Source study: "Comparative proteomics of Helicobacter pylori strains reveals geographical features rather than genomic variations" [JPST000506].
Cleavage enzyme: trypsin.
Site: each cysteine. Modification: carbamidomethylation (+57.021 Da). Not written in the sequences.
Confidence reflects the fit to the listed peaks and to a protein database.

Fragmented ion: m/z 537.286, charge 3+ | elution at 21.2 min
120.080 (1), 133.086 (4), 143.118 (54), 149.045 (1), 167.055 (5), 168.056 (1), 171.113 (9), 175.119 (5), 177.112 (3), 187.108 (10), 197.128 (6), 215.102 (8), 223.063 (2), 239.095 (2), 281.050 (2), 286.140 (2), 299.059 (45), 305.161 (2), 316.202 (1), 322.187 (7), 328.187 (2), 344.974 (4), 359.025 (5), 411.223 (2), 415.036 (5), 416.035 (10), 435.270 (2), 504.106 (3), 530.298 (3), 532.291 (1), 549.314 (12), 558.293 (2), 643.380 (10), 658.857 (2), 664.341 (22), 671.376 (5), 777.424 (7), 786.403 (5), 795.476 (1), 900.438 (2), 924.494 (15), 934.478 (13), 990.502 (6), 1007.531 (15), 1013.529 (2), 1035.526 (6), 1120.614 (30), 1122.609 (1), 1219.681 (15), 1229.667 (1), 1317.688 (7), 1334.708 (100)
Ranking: unidentified